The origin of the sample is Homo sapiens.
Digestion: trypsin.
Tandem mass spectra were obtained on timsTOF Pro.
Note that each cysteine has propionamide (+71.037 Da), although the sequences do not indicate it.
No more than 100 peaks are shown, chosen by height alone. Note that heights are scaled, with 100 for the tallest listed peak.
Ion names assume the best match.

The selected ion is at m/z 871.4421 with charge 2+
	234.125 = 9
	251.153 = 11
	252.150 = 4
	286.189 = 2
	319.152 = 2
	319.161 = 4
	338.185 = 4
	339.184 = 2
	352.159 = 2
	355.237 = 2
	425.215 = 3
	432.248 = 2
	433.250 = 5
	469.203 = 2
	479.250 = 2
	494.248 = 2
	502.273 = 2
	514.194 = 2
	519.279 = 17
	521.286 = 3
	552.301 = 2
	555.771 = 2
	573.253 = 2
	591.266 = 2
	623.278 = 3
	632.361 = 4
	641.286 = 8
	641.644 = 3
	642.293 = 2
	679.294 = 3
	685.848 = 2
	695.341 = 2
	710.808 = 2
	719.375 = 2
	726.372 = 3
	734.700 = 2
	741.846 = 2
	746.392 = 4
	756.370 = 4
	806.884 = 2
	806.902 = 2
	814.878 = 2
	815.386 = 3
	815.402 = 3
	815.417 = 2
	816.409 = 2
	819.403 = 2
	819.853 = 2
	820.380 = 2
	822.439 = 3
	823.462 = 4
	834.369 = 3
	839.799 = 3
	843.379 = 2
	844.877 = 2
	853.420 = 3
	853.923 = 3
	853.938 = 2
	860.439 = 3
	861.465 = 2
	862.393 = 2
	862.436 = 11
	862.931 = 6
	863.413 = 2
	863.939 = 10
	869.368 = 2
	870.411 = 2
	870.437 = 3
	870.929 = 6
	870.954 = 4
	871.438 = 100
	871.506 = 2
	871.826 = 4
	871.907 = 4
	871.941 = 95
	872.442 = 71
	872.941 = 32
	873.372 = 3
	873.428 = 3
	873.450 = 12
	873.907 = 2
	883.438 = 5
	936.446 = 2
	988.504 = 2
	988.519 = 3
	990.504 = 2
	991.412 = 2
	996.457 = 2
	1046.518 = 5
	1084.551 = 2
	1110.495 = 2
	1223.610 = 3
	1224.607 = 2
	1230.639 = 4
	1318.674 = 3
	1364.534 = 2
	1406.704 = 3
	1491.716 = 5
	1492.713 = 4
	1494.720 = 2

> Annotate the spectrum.
871.438	parent++
519.279	y(5)
862.436	parent-H2O++
251.153	b(2)
641.286	b(6)
862.931	parent-H2O++ iso1
1491.716	y(14)
746.392	y(7)
632.361	y(6)
1492.713	y(14) iso1
319.161	y(3)
1230.639	y(11)
338.185	b(3)
1223.610	b(11)
1406.704	b(13)-NH3
425.215	b(4)
623.278	b(6)-H2O
860.439	y(8)
555.771	b(10)++
988.504	y(9)
432.248	y(4)
996.457	b(9)
1084.551	y(10)-NH3
1224.607	b(11) iso1
642.293	b(6) iso1

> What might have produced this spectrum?
IHSSSEIQNNISLN[+0.9840]GK
Est. probability: 90%

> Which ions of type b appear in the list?
b2, b3, b4, b6, b9, b10 and b11.

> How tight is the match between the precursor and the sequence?
Calculated m/z: 871.4394; error: +3.1 ppm.

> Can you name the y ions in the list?
y3, y4, y5, y6, y7, y8, y9, y11 and y14.